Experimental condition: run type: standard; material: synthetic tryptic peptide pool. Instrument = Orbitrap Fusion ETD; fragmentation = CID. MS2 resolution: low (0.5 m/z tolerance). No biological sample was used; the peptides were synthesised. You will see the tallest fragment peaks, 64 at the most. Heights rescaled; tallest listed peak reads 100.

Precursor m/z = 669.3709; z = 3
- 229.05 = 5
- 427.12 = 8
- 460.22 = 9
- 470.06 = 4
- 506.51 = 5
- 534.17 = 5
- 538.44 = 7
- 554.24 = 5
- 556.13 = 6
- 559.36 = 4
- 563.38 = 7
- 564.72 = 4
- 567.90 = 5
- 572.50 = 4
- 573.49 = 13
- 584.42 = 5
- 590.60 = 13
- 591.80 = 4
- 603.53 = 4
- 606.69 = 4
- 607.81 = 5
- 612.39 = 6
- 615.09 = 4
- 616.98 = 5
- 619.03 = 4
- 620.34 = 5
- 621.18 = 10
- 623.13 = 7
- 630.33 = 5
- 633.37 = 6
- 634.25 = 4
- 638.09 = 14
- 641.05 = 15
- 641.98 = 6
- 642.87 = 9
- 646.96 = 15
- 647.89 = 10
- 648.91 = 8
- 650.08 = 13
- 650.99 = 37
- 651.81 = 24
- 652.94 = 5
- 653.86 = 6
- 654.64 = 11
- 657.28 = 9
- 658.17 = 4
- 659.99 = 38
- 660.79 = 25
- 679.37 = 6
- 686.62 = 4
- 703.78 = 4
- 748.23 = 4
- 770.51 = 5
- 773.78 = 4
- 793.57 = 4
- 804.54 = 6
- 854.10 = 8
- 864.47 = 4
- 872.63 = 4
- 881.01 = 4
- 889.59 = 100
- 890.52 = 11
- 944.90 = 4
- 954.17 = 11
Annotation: 460.22 [y4], 573.49 [y5], 679.37 [y12²⁺], 804.54 [y14²⁺], 854.10 [y15²⁺], 889.59 [y16²⁺], 954.17 [y17²⁺], 229.05 [b2], 567.90 [b10²⁺]
Proposed sequence: VEAVIHPQFLADLLSPEK (confidence 99%)
Modifications: none; Formula: C93H148N22O27; Monoisotopic mass: 2005.0884 Da; Share of listed intensity explained: 27%; Bonds covered: 8 of 17; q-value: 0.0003; Observed mass: 2005.091 Da